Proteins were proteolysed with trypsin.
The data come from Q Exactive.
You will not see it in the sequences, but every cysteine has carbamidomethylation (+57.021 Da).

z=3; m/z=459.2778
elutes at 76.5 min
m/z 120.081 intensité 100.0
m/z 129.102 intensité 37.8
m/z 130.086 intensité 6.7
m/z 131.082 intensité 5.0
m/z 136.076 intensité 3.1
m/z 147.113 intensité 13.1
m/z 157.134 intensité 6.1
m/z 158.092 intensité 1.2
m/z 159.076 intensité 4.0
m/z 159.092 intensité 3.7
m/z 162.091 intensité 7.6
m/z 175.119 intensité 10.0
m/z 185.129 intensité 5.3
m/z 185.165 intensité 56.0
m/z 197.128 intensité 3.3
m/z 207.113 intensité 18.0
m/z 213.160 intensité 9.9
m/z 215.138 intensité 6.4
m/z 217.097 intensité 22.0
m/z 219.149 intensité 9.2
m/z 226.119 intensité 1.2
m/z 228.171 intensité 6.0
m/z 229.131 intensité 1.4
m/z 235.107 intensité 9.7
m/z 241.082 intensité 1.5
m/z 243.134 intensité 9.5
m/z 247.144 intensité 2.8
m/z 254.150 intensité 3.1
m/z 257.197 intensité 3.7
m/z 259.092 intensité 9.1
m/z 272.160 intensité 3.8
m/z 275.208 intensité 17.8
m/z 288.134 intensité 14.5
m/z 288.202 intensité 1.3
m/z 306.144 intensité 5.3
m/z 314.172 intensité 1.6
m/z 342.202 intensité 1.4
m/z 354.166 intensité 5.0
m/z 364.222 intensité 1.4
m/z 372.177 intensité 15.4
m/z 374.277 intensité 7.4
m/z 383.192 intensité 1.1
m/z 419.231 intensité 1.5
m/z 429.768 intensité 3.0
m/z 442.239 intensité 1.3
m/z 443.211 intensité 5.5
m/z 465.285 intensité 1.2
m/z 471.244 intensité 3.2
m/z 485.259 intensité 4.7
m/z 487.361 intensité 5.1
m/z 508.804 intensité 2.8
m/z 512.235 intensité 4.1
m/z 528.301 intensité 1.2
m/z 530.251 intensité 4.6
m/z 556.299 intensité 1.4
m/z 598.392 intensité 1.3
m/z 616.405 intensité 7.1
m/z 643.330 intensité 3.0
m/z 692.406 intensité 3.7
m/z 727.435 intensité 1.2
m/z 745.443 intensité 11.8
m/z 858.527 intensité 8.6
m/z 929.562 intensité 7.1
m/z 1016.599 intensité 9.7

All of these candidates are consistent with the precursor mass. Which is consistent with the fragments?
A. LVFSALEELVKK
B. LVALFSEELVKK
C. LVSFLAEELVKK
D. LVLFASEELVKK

A, peptide LVFSALEELVKK. Number of matched b and y ions: 13 for A, 7 for B, 9 for C and 7 for D.

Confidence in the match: 99%
Marked peaks: 147.113 -> y1; 275.208 -> y2; 374.277 -> y3; 487.361 -> y4; 616.405 -> y5; 745.443 -> y6; 858.527 -> y7; 429.768 -> y7++; 929.562 -> y8; 465.285 -> y8++; 1016.599 -> y9; 508.804 -> y9++; 213.160 -> b2; 129.102 -> y1-H2O; 130.086 -> y1-NH3; 257.197 -> y2-H2O; 598.392 -> y5-H2O; 727.435 -> y6-H2O; 364.222 -> y6-H2O++; 185.165 -> a2; 131.082 -> internal-SA-CO; 157.134 -> internal-AL-CO; 159.076 -> internal-SA; 185.129 -> internal-AL; 207.113 -> internal-FS-CO; 215.138 -> internal-LE-CO; 217.097 -> internal-FS-H2O; 219.149 -> internal-VF-CO; 228.171 -> internal-VK; 235.107 -> internal-FS; 241.082 -> internal-EE-H2O; 243.134 -> internal-LE; 247.144 -> internal-VF; 254.150 -> internal-SAL-H2O; 259.092 -> internal-EE; 272.160 -> internal-SAL; 288.134 -> internal-FSA-H2O; 306.144 -> internal-FSA; 314.172 -> internal-ALE; 342.202 -> internal-ELV; 354.166 -> internal-LEE-H2O; 372.177 -> internal-LEE; 419.231 -> internal-FSAL; 443.211 -> internal-ALEE; 471.244 -> internal-EELV; 485.259 -> internal-LEEL; 120.081 -> imm F